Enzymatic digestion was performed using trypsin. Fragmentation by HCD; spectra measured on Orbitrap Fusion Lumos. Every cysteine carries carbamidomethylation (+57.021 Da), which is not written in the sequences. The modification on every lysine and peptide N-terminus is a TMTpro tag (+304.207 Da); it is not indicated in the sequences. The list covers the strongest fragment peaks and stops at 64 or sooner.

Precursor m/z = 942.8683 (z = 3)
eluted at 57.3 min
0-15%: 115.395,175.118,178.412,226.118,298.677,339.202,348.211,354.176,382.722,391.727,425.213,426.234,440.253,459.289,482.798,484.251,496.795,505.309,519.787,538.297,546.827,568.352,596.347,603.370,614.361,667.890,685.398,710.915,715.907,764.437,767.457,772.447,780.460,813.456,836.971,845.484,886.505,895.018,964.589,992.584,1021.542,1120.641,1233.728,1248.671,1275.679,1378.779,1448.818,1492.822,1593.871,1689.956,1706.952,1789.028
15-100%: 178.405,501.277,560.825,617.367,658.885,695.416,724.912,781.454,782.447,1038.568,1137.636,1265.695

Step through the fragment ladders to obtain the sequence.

A neutral mass of 2825.583 Da follows from the precursor at m/z 942.8683 with charge 3+.

y series, read from the C-terminus, starting from water plus a proton (19.018):
y1 175.118: +156.100 = R
y? 501.277: +326.159 = a stretch of undetermined residues
y? 614.361: +113.084 = L/I
y? 685.398: +71.037 = A
y? 813.456: +128.058 = Q
y? 1038.568: +225.112 = a mass that would fit P + Q
y? 1137.636: +99.068 = V
y? 1265.695: +128.059 = Q
y? 1378.779: +113.084 = L/I
y? 1492.822: +114.043 = N
y? 1593.871: +101.049 = T
y? 1706.952: +113.081 = L/I
Between the last y ion and the whole peptide (MH+): 1119.64 = a stretch of undetermined residues

Series: b; read from: N-terminus; start: a proton (1.007):
b2 459.289: +458.282 = a mass that would fit G + P, after taking off the terminal +304.21
b3 596.347: +137.058 = H
b4 695.416: +99.069 = V
b5 782.447: +87.031 = S
b7 992.584: +210.137 = a mass that would fit L/I + P
b8 1120.641: +128.057 = Q
b9 1233.728: +113.087 = L/I
b11 1448.818: +215.090 = a mass that would fit N + T, or Q + S
b13 1689.956: +241.138 = a mass that would fit L/I + Q
b14 1789.028: +99.072 = V

That gives [458.282]HVS[210.137]QLTNLQV[225.112]QAL[326.159]R; these steps do not settle the rest. Mass does not tell L from I, so L stands for either.

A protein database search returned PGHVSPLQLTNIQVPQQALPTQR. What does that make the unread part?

(+304.21)-PG weighs 458.281, for the gap of 458.282.
PL weighs 210.137, for the gap of 210.137.
PQ weighs 225.111, for the gap of 225.112.
PTQ weighs 326.159, for the gap of 326.159.
Whole peptide: calculated 2825.584 Da, measured 2825.583.

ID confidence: 0.99
What each peak is: y1 (175.118), y4 (501.277), y5 (614.361), y6 (685.398), y7 (813.456), y9 (1038.568), y9^2+ (519.787), y10 (1137.636), y11 (1265.695), y12 (1378.779), y13 (1492.822), y14 (1593.871), y15 (1706.952), b2 (459.289), b3 (596.347), b3^2+ (298.677), b4 (695.416), b4^2+ (348.211), b5 (782.447), b5^2+ (391.727), b6^2+ (440.253), b7 (992.584), b7^2+ (496.795), b8 (1120.641), b8^2+ (560.825), b9 (1233.728), b9^2+ (617.367), b10^2+ (667.890), b11 (1448.818), b11^2+ (724.912), b12^2+ (781.454), b13 (1689.956), b13^2+ (845.484), b14 (1789.028), b14^2+ (895.018), y4-17 (484.251), y9-17 (1021.542), y11-17 (1248.671), b4-18^2+ (339.202), b5-18 (764.437), b5-18^2+ (382.722), b10-18^2+ (658.885), b11-18^2+ (715.907), b12-18^2+ (772.447), b13-17^2+ (836.971), b14-17^2+ (886.505), a3 (568.352), a7 (964.589), internal-PQ (226.118), internal-PQQ (354.176), internal-PQQA (425.213), internal-SPLQ (426.234), internal-PQQAL (538.297)